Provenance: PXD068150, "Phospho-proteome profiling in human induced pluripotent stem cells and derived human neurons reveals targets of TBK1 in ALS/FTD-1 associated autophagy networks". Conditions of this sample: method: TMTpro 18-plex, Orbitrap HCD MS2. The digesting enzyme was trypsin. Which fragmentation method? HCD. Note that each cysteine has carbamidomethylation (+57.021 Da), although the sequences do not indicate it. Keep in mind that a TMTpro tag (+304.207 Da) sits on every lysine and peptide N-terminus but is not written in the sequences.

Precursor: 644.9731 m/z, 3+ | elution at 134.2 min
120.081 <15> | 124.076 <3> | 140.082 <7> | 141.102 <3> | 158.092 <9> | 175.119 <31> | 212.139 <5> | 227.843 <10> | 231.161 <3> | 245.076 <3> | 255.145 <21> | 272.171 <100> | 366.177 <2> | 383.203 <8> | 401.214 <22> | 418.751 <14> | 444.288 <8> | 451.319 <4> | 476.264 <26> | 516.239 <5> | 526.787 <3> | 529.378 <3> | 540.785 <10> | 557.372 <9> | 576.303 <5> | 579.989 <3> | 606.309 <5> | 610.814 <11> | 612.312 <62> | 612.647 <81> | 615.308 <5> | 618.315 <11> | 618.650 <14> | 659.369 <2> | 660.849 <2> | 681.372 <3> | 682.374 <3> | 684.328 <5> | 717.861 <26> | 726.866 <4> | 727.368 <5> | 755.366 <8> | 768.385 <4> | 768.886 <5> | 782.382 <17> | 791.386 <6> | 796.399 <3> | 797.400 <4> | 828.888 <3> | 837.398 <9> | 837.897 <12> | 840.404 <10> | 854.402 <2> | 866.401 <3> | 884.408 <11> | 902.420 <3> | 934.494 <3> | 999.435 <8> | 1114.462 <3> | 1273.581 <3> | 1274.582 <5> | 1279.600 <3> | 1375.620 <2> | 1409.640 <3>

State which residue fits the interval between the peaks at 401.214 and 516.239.
The residue mass of aspartate (D) is 115.027, which matches the gap of 115.025.

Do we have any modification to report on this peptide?
Yes, it has phosphorylation on S8.

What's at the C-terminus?
R (arginine).

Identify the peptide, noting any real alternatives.
RLFDDEAS(ph)VDEPR
Conf.: 0.99

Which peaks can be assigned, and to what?
F immonium at 120.08; y1-NH3 at 158.09; y1 at 175.12; b1²⁺ at 231.16; internal DE at 245.08; y2-NH3 at 255.15; y2 at 272.17; y3-H2O at 383.20; y3 at 401.21; b4²⁺ at 418.75; b5²⁺ at 476.26; y4 at 516.24; b6²⁺ at 540.79; b2-NH3 at 557.37; b7²⁺ at 576.30; b8-H3PO4²⁺ at 610.81; parent-H3PO4³⁺ at 612.31; parent-H3PO4³⁺ isotope at 612.65; y5 at 615.31; y6-H3PO4 at 684.33; b10-H3PO4²⁺ at 717.86; y7-H3PO4 at 755.37; b11-H3PO4²⁺ at 782.38; y8-H3PO4 at 884.41; b5-NH3 at 934.49; y9-H3PO4 at 999.44; y10-H3PO4 at 1114.46

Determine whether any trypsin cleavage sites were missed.
1, namely after R1.

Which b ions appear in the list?
b1, b4, b5, b6 and b7.

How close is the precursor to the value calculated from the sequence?
The error is +1.2 ppm, given a calculated m/z of 644.9723.